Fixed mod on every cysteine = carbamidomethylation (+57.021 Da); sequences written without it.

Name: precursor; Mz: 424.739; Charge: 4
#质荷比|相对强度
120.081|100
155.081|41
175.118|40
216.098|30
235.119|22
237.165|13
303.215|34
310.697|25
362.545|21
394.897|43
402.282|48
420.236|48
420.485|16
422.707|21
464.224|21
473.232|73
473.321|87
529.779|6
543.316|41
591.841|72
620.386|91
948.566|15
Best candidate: QAVTNPHNTLFAVKR (0.99)
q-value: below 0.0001; Protein: Chaperone protein DnaK (dnaK, Q88DU2); Position in protein: 57-71; Protein's organism: Pseudomonas putida; Observed mass: 1694.927 Da; Order taken from the database: Q1-N5, N8-L10
Peak annotations: 120.081 is imm(F) | 620.386 is y5 | 473.321 is y4 | 473.232 is b9-H2O++ | 591.841 is y10++ | 402.282 is y3 | 420.236 is precursor-H2O++++ | 394.897 is y10+++ | 543.316 is y9++ | 175.118 is y1 | 303.215 is y2 | 216.098 is internal TN | 310.697 is y5++ | 235.119 is internal PH | 362.545 is y9+++ | 422.707 is b8-H2O++ | 420.485 is precursor-NH3++++ | 948.566 is y8 | 237.165 is y4++ | 529.779 is b10-H2O++

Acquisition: The sample was prepared from Pseudomonas putida KT2440. Cells grown in M9 glucose + casamino acids to mid-log (OD580 ~1.0); whole-cell proteome trypsin digested; label-free LC-MS/MS on Agilent 1200 nanoLC with LTQ Orbitrap XL; MaxQuant/Perseus quantification. Conditions of this sample: strain: PaW85 (KT2440 isogenic); material: whole cells; genotype: wild type; medium: M9 glucose + casamino acids; time: mid-log phase. Digestion was done with trypsin. Acquired on LTQ Orbitrap XL.